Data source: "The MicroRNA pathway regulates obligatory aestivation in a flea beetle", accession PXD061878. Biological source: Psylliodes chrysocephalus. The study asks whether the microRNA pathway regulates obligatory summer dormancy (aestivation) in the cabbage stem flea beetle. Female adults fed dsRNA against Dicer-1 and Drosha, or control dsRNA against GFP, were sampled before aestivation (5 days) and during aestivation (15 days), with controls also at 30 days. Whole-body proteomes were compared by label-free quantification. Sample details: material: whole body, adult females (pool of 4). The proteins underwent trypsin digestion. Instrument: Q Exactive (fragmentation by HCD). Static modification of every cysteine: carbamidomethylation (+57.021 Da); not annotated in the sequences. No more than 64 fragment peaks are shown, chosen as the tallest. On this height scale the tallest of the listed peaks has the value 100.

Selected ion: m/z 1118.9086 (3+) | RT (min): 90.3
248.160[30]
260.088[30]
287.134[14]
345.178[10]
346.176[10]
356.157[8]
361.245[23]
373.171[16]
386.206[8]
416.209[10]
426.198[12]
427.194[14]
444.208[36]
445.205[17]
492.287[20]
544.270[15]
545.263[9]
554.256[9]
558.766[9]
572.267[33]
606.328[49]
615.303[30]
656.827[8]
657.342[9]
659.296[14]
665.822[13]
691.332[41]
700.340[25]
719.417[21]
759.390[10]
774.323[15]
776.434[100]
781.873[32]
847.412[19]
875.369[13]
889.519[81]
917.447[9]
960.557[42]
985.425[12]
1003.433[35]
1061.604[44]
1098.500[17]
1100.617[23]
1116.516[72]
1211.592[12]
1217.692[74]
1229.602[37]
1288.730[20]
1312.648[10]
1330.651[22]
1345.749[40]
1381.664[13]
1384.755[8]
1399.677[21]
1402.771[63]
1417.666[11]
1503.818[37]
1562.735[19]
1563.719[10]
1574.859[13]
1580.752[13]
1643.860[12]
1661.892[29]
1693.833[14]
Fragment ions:
y2 +TK 248.160
y3 +L 361.245
y4 +M 492.287
y5 +N 606.328
y6 +L 719.417
y7 +G 776.434
y8 +L 889.519
y9 +A 960.557
y10 +T 1061.604
y12 +VG 1217.692
y13 +A 1288.730
y14 +G 1345.749
y15 +G 1402.771
y16 +T 1503.818
y17 +A 1574.859
y18 +S 1661.892
b3 +SGD 260.088
b4 +L 373.171
b5 +A 444.208
b6 +Q 572.267
b7 +S 659.296
b8 +D 774.323
b9 +T 875.369
b10 +Q 1003.433
b11 +I 1116.516
b12 +L 1229.602
b13 +T 1330.651
b15 +SY 1580.752
b16 +I 1693.833
y11-H2O 1100.617
y15-H2O 1384.755
b5-H2O 426.198
b6-H2O 554.256
b10-H2O 985.425
b11-H2O 1098.500
b12-H2O 1211.592
b13-H2O 1312.648
b14-H2O 1399.677
b15-H2O 1562.735
b15-NH3 1563.719
a4 345.178
a6 544.270
internal-AQS 287.134
Assignment: SGDLAQSDTQILTSYISATGGAVGTALGLNMLTK
Confidence: confident
Other candidates: none found
Modified residues: none
Elemental formula: C143H240N38O52S
Theoretical neutral mass: 3353.7025 Da
Share of listed intensity explained: 79%
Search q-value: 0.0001
Organism: Psylliodes chrysocephalus
Neutral mass: 3353.704 Da